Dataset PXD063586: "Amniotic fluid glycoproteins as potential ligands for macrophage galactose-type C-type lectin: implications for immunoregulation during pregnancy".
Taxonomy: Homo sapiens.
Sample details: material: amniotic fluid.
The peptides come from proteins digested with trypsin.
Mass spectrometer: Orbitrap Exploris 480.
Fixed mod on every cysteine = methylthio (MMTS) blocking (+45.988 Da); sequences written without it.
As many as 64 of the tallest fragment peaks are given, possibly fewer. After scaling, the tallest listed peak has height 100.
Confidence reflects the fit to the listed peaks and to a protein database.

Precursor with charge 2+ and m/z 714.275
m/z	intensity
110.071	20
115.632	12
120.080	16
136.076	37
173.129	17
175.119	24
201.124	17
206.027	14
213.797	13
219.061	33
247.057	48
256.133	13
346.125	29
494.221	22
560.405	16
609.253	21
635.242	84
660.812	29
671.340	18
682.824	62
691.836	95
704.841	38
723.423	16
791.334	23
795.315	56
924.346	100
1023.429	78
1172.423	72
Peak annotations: 175.119 (y1+), 219.061 (int(PC-CO)), 247.057 (int(PC)), 256.133 (b3+), 346.125 (int(PCV)), 494.221 (y4+), 609.253 (y5+), 635.242 (y11++), 795.315 (y7+), 924.346 (y8+), 1023.429 (y9+), 1172.423 (y10+)
Best match: SAPCVEADDAVCR 99%
Modified residues: only the fixed ones | Cleavages seen: 8 of 12 | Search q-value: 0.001 | Protein: Tumor necrosis factor receptor superfamily member 16 (NGFR, P08138) | Residues the ladder does not order: S1-A2, A7-D8, A10-C12